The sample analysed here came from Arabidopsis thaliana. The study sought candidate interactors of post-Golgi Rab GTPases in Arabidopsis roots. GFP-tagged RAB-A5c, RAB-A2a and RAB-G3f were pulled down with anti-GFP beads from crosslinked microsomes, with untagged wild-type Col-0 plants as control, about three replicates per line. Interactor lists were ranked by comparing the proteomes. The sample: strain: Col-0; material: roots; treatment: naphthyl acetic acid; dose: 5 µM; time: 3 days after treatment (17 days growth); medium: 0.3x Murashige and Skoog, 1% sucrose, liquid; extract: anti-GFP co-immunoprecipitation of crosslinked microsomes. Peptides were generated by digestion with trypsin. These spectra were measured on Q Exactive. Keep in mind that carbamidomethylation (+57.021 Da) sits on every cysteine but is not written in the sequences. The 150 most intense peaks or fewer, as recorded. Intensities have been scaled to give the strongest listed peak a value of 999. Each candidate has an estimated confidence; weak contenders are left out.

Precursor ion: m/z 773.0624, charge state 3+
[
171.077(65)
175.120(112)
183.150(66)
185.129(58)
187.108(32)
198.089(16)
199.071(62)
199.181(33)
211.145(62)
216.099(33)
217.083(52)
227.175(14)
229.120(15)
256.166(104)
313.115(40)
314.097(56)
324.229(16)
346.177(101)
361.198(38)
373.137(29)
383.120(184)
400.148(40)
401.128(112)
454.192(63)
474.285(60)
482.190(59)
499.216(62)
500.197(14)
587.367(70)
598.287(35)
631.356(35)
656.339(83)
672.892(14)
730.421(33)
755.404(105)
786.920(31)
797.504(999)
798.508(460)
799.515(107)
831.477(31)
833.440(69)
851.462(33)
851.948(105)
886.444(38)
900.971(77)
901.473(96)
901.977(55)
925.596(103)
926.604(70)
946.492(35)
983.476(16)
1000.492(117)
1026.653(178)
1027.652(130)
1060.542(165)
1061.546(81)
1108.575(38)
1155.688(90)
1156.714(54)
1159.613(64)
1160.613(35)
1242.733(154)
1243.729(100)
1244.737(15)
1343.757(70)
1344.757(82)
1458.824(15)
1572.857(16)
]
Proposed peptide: QSDSVVENDTSETKPILLWR
How sure: 0.99
Formula: C100H161N27O36; Theoretical neutral mass: 2316.1598 Da; Mass error: +2.4 ppm; Share of listed intensity explained: 68%; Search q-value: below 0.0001; Residues the ladder does not order: Q1-S2, D3-V5, V6-E7, P15-I16
Peak assignments: {"797.50": "y6", "798.51": "y6 M+1", "1026.65": "y8", "1242.73": "y10", "1027.65": "y8 M+1", "401.13": "b4-NH3", "175.12": "y1", "799.52": "y6 M+2", "925.60": "y7", "1243.73": "y10 M+1", "901.47": "y15^2+ M+1", "1155.69": "y9", "1344.76": "y11 M+1", "900.97": "y15^2+", "926.60": "y7 M+1", "587.37": "y4", "1343.76": "y11", "183.15": "int PI-CO", "199.07": "b2-NH3", "499.22": "b5-H2O", "211.15": "int PI", "474.29": "y3", "314.10": "b3-NH3", "901.98": "y15^2+ M+2", "217.08": "int DT", "313.12": "b3-H2O", "400.15": "b4-H2O", "361.20": "y2", "598.29": "b6-H2O", "199.18": "int IL-CO", "216.10": "b2", "187.11": "int SV", "786.92": "y13^2+", "198.09": "b2-H2O", "324.23": "int PIL", "1572.86": "y13", "1244.74": "y10 M+2", "229.12": "int VE", "1458.82": "y12", "500.20": "b5-NH3", "227.18": "int IL"}